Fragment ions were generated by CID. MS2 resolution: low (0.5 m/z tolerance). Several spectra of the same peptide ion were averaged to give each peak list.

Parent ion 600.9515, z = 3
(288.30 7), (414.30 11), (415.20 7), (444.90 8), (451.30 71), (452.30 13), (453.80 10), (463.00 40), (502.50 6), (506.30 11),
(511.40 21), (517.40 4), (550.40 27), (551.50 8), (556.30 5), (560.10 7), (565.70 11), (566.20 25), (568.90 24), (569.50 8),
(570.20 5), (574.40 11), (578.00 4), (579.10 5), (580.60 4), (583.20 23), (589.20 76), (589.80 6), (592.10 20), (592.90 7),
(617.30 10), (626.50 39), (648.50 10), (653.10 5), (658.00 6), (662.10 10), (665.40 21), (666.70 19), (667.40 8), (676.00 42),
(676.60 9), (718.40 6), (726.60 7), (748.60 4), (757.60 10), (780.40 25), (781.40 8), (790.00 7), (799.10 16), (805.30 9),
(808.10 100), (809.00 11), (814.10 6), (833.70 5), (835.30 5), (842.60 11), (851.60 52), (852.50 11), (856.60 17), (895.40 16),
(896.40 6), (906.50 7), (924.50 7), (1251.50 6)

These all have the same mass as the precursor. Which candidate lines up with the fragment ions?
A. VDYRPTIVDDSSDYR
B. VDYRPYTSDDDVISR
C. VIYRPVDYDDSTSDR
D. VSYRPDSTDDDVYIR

The answer is D. b and y ions that find a matching peak: 2 for A, 6 for B, 4 for C and 22 for D.

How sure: 0.99
Marked peaks: y2 at 288.30, b8-H2O++ at 444.90, y3 at 451.30, y3 13C at 452.30, b8++ at 453.80, b4 at 506.30, b9++ at 511.40, y4 at 550.40, y4 13C at 551.50, b10++ at 568.90, b11-H2O++ at 617.30, b11++ at 626.50, y11++ at 648.50, y5 at 665.40, b12++ at 676.00, b6 at 718.40, y12++ at 726.60, b13++ at 757.60, y6 at 780.40, y6 13C at 781.40, y13-H2O++ at 799.10, y13++ at 808.10, b14++ at 814.10, y14-H2O++ at 842.60, y14++ at 851.60, y7 at 895.40, y7 13C at 896.40, b8 at 906.50, b11 at 1251.50